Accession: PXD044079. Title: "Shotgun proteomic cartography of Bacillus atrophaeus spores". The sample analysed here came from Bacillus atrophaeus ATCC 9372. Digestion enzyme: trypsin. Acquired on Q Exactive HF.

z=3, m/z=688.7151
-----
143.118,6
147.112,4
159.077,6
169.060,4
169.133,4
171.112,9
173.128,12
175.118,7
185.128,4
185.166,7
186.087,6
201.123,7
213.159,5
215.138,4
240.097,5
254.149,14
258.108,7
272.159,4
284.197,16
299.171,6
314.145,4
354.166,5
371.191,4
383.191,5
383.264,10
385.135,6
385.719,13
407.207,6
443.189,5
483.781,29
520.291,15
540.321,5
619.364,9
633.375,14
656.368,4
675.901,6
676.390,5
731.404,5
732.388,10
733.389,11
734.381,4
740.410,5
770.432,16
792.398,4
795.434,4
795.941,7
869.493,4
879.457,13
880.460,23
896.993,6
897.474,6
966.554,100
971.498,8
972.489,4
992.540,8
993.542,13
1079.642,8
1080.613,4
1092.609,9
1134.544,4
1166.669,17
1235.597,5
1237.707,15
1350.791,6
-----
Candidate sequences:
  ASIGQQELASIPVHIIMTR, 99%
Mods: none | Monoisotopic mass: 2063.1197 Da | Mass error: +1.8 ppm | Cleavages seen: 14 of 18 | From protein: Negative regulator of gluconeogenesis (BATR1942_10930, A0ABM5LYV5) | Residues: 133-151 | Species: Bacillus atrophaeus | Precursor neutral mass: 2063.123 Da
Explained peaks: b2+ 159.077, int SI-CO 173.128, y1+ 175.118, int LA 185.128, int GQ 186.087, int SI 201.123, int QE-H2O 240.097, b3-H2O+ 254.149, int QE 258.108, b3+ 272.159, int IGQ 299.171, int GQQ 314.145, int QEL 371.191, y6++ 385.719, y3+ 407.207, int GQQE 443.189, y8++ 483.781, y4+ 520.291, y9++ 540.321, y11++ 619.364, y5+ 633.375, y12++ 675.901, y13-H2O++ 731.404, y13++ 740.410, y6+ 770.432, y14-H2O++ 795.434, y14-NH3++ 795.941, y7+ 869.493, b9-H2O+ 880.460, y16++ 896.993, y8+ 966.554, y9+ 1079.642, y10+ 1166.669, y11+ 1237.707, y12+ 1350.791
Probably mixed in: AVIVIFGATGDLAK [z=2] - y1+ 147.112, b2+ 171.112, b3+ 284.197, b4+ 383.264, y8+ 732.388, y9+ 879.457, y10+ 992.540